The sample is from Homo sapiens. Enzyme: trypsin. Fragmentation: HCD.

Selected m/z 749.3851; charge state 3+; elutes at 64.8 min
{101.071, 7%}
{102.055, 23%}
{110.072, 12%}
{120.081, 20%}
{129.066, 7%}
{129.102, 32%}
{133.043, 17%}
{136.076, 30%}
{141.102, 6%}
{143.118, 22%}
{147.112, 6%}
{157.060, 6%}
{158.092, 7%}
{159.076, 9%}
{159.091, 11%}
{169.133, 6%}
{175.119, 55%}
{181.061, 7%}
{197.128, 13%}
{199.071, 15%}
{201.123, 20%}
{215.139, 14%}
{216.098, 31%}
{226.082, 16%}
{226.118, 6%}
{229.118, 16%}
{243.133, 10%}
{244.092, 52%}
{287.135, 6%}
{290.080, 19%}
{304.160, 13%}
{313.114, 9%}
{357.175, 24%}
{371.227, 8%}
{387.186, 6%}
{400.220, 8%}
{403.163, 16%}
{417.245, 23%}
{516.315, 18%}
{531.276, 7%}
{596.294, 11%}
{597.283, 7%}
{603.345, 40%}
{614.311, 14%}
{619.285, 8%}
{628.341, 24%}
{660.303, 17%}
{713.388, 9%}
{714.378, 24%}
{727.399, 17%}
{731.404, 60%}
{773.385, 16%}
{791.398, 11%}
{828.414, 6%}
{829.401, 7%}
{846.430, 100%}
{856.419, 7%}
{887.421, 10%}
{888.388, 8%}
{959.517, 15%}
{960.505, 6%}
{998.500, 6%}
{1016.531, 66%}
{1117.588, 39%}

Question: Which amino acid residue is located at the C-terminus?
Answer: R, arginine.

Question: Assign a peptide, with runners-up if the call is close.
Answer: {"NELKEIC[Carbamidomethyl]ELTGIDQSVLER": "99%"}

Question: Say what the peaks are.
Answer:
- imm(Q), 101.071
- imm(E), 102.055
- imm(C(cam)), 133.043
- y1-NH3, 158.092
- internal TG, 159.076
- y1, 175.119
- internal LT-H2O, 197.128
- internal ID-CO, 201.123
- internal LT, 215.139
- a2, 216.098
- b2-H2O, 226.082
- internal ID, 229.118
- internal EL, 243.133
- b2, 244.092
- y2-NH3, 287.135
- internal C[Carbamidomethyl]E, 290.080
- y2, 304.160
- b3, 357.175
- internal ELK, 371.227
- internal TGID, 387.186
- y3-NH3, 400.220
- internal EIC[Carbamidomethyl], 403.163
- y3, 417.245
- y4, 516.315
- b5-H2O, 596.294
- b5-NH3, 597.283
- y5, 603.345
- b5, 614.311
- y6-H2O, 713.388
- y6-NH3, 714.378
- b6, 727.399
- y6, 731.404
- y7-H2O, 828.414
- y7-NH3, 829.401
- y7, 846.430
- b7, 887.421
- y8, 959.517
- y9, 1016.531
- y10, 1117.588

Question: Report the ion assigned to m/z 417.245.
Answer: You are looking at y3 at m/z 417.245, which corresponds to the last 3 residues (LER), charge 1+.

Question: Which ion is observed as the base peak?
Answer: mz=846.430; ion=y7; description=the last 7 residues (DQSVLER), charge 1+

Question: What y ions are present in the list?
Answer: y1, y2, y3, y4, y5, y6, y7, y8, y9 and y10.